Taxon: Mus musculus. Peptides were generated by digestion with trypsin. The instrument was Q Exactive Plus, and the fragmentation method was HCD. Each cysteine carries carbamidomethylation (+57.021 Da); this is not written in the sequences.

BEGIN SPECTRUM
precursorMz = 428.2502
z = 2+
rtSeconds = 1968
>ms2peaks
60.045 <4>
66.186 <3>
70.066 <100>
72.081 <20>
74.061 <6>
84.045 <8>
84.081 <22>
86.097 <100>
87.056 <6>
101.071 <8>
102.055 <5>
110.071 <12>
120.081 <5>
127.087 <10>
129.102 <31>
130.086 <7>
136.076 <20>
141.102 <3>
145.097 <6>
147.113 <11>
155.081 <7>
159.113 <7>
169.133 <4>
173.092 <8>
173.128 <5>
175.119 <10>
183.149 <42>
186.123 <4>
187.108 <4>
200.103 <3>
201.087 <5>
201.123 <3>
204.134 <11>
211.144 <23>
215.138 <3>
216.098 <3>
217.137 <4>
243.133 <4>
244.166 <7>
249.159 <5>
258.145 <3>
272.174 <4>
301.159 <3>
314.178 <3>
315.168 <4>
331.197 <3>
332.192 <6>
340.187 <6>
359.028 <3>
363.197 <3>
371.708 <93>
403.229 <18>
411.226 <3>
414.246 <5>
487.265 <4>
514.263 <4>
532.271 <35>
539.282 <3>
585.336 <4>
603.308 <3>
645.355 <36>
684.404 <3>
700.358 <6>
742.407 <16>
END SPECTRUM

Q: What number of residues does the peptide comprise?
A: It contains 8 residues.

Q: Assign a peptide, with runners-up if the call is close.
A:
1) LPLEAQGK, 0.99

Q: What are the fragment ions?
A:
70.066 immonium P
84.045 immonium E-H2O
84.081 immonium K-NH3
86.097 immonium L/I
101.071 immonium Q
102.055 immonium E
129.102 y1-H2O
130.086 y1-NH3
147.113 y1
173.092 EA-CO internal
183.149 a2
186.123 y2-H2O
187.108 y2-NH3
200.103 AQ internal
201.087 EA internal
204.134 y2
211.144 b2
215.138 LE-CO internal
243.133 LE internal
314.178 y6-H2O++
315.168 y3-NH3
332.192 y3
340.187 PLE internal
363.197 y7-NH3++
371.708 y7++
403.229 y4
411.226 PLEA internal
514.263 y5-H2O
532.271 y5
539.282 PLEAQ internal
645.355 y6
742.407 y7

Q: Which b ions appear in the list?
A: b2.

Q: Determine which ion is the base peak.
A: You are looking at immonium P at m/z 70.066, which corresponds to the immonium ion of proline.

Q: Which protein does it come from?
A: Ubiquitin-protein ligase E3A (Ube3a, O08759), residues 311 to 318.

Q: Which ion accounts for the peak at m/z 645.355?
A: What appears at m/z 645.355 is y6, namely the last 6 residues (LEAQGK), charge 1+.